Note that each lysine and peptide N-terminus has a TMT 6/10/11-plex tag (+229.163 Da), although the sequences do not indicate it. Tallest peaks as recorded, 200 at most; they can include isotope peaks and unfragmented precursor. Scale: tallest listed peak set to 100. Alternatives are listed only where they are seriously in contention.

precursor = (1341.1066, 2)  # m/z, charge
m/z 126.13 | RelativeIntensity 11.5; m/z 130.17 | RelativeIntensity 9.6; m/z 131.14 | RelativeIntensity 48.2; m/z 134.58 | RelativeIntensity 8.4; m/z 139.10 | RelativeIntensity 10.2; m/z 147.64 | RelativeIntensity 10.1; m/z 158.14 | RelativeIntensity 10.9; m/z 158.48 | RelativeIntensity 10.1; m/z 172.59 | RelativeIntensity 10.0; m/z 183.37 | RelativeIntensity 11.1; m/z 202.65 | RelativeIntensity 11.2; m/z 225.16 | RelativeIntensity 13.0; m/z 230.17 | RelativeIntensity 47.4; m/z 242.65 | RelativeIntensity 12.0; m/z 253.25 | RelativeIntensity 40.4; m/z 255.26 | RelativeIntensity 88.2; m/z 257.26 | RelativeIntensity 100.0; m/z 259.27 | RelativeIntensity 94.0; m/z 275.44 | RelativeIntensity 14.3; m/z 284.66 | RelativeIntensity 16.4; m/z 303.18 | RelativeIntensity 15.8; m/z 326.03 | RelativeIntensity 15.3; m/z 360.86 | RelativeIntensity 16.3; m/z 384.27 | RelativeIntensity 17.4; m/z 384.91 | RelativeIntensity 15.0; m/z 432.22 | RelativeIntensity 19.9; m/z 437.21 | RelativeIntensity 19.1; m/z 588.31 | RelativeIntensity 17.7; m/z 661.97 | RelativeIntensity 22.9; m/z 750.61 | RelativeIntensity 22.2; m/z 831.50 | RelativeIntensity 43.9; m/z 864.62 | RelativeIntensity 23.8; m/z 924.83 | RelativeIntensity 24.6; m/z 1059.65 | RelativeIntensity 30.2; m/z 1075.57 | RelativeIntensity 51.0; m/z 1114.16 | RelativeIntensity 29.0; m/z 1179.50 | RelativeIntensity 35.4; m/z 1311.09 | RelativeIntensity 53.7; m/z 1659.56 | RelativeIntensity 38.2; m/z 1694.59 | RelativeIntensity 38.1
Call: KEDEDEDEEEEEEREQR - fairly confident
Elemental formula: C101[13C]8H171N27[15N]2O49
Precursor mass error: -0.1 ppm
Explained intensity: 21%
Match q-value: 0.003
Neutral mass: 2680.199 Da
Identified fragments: 126.13 reporter, 131.14 reporter, 230.17 tag ion, 303.18 y2, 432.22 y3, 831.50 b3, 1075.57 b5

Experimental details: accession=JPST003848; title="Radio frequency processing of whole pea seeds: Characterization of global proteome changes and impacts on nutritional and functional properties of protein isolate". Species: Lathyrus oleraceus subsp. oleraceus. Experimental condition: material: seed protein isolate. The peptides come from proteins digested with trypsin. The experiment used Q Exactive as its mass spectrometer.